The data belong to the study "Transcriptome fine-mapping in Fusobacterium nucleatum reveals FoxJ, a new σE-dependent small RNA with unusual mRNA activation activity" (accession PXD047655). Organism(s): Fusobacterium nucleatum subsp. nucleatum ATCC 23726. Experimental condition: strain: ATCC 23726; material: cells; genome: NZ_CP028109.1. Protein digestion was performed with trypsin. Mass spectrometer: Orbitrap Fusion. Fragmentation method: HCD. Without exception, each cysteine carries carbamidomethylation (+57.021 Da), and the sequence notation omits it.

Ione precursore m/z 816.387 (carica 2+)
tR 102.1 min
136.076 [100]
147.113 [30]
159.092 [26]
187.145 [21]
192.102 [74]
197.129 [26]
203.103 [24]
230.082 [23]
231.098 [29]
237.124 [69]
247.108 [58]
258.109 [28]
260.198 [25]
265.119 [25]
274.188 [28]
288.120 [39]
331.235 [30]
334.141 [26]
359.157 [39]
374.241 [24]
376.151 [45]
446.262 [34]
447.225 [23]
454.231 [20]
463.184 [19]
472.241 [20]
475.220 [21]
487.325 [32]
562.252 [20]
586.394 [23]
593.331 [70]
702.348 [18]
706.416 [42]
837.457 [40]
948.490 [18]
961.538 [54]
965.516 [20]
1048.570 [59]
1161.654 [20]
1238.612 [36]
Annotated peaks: 147.113 y1 +K, 260.198 y2 +L, 331.235 y3 +A, 446.262 y4 +D, 593.331 y5 +F, 706.416 y6 +I, 837.457 y7 +M, 965.516 y8 +Q, 1238.612 y11 +GSE, 265.119 b2 +YT, 948.490 y8-NH3, 247.108 b2-H2O, 376.151 b3-H2O, 237.124 a2, 203.103 TE-CO internal, 231.098 TE internal, 258.109 EQ internal, 288.120 TEG internal, 334.141 FDA internal, 447.225 IFDA internal, 136.076 Imm-Y
First choice: YTEGSEQMIFDALK
P(correct): 0.99
Not ruled out: none
PTMs: none | Matched intensity: 59% | Organism: Fusobacterium nucleatum | Precursor neutral mass: 1630.759 Da | Residues the ladder does not order: Y1-T2, G4-E6
Likely co-fragmented peptide: ITEGAISPYDVLNIK (2+, m/z 816.95): 374.241 y3, 472.241 b5, 487.325 y4, 586.394 y5, 961.538 y8, 1048.570 y9, 1161.654 y10